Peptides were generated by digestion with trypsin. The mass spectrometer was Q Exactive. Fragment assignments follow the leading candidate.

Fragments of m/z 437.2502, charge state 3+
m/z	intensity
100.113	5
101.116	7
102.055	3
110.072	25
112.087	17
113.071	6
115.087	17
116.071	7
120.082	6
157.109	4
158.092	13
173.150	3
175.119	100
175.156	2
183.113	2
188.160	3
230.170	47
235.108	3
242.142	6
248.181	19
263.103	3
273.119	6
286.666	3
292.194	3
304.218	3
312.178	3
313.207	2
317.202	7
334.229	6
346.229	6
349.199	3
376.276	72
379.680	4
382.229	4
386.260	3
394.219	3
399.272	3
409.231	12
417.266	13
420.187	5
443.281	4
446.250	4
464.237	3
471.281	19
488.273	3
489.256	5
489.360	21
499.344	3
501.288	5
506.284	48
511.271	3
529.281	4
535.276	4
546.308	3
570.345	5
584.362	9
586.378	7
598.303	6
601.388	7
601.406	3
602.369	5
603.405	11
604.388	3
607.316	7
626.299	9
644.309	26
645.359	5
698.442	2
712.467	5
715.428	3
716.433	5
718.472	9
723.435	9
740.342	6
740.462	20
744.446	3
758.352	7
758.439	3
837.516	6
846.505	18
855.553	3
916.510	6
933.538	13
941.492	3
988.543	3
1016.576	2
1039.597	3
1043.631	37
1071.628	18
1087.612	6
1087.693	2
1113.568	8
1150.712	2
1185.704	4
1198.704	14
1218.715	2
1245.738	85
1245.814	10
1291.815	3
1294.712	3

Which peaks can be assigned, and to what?
175.119 -> y1 +R, 312.178 -> y2 +H, 409.231 -> y3 +P, 506.284 -> y4 +P, 846.505 -> y7 +ALR, 933.538 -> y8 +S, 464.237 -> b2 +[+229.1629]-M[+15.9949]S, 535.276 -> b3 +A, 157.109 -> y1-18, 158.092 -> y1-17, 488.273 -> y4-18, 489.256 -> y4-17, 645.359 -> y5-17, 758.439 -> y6-17, 916.510 -> y8-17, 584.362 -> b4-64, 740.462 -> b5-64, 394.219 -> b5-17(2+), 837.516 -> b6-64, 1071.628 -> b8-64, 110.072 -> imm(H), 112.087 -> imm(R-17), 230.170 -> intact tag

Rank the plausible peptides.
[+229.1629]-M[+15.9949]SALRPPHR (confidence 0.99)

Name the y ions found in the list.
y1, y2, y3, y4, y7 and y8.